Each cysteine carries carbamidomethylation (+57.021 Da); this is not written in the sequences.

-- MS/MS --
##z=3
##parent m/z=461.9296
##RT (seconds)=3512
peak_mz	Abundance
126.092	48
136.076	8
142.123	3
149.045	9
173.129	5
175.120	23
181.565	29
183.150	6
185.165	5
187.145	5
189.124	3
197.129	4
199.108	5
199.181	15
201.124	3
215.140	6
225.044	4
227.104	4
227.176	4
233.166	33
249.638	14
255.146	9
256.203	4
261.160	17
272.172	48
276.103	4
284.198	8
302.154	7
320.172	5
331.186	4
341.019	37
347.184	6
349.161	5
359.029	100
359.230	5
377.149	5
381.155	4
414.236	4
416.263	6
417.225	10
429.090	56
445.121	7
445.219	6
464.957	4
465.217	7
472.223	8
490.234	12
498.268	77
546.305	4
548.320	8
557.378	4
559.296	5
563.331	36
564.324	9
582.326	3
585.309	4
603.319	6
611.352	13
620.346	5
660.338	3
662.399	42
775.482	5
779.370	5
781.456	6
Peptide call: ITSGMLK[Acetyl]IPEPR, very strong
Mods: acetylation on K7
Molecular formula: C61H106N16O18S
Mass error: +5.6 ppm
Matched intensity: 35%
Cleavages seen: 7 of 11
Source protein: Nucleolar protein NET1 (NET1, P47035)
Protein positions: 360-371
Annotated peaks: 498.268 [y4] | 272.172 [y2] | 126.092 [immonium K(ac)-NH3] | 175.120 [y1] | 249.638 [y4++] | 611.352 [y5] | 490.234 [b5] | 255.146 [y2-NH3] | 472.223 [b5-H2O] | 302.154 [internal GML] | 215.140 [b2] | 781.456 [y6] | 603.319 [b6] | 377.149 [internal TSGM] | 187.145 [a2] | 276.103 [internal SGM] | 585.309 [b6-H2O] | 197.129 [b2-H2O]

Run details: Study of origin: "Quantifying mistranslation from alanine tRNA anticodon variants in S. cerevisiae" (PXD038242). The sample comes from Saccharomyces cerevisiae. Sample details: material: cells; medium: medium lacking leucine and uracil. The digest was prepared with trypsin. MS/MS on Orbitrap Eclipse, fragmentation by HCD.